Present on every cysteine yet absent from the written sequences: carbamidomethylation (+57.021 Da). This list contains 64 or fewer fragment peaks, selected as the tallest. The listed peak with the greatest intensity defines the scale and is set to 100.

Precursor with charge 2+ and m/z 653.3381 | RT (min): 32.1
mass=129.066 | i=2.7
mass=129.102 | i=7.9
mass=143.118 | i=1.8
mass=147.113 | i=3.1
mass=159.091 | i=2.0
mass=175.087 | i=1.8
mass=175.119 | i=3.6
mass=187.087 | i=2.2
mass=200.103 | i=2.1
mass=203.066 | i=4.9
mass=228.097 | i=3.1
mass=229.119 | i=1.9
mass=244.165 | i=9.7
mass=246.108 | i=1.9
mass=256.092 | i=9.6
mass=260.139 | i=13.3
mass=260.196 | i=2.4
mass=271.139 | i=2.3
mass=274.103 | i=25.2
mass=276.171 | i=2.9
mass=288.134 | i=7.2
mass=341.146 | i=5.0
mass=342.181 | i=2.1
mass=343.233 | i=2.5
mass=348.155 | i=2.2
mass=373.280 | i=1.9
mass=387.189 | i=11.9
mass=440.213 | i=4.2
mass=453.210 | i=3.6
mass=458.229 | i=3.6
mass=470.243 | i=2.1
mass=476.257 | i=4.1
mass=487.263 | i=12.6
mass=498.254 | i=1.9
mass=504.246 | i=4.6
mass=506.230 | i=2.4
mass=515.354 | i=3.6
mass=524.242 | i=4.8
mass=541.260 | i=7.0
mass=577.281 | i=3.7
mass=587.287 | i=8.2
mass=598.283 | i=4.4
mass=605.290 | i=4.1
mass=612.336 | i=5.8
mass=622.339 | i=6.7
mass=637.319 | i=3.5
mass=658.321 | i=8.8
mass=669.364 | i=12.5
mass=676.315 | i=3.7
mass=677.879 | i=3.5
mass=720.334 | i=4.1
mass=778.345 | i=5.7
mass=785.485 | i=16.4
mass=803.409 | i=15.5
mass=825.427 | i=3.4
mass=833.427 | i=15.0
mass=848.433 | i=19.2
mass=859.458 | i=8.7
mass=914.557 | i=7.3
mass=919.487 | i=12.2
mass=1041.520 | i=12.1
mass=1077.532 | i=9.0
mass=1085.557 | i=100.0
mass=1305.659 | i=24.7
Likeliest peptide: [Formyl]-SSALATGPSYVPK - 85% / none of these - 15%
Modified residues: formylation on the N-terminus; Calculated mass: 1304.6612 Da; Precursor error: +0.3 ppm; Stretches of unproven order: S1-S2, T6-Y10
Fragment annotation:
129.10,y1-H2O
147.11,y1
203.07,b2
244.17,y2
246.11,a3
256.09,b3-H2O
274.10,b3
343.23,y3
387.19,b4
440.21,b5-H2O
458.23,b5
541.26,b6-H2O
598.28,b7-H2O
919.49,y9
1305.66,precursor

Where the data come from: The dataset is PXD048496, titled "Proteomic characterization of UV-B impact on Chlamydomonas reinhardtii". The analysed material came from Chlamydomonas reinhardtii. Experimental condition: material: cells, membrane-enriched pellet; treatment: UV-B; time: 16 h; medium: High Salt Medium. Proteins were cut into peptides with trypsin. Mass spectrometer used: Q Exactive HF.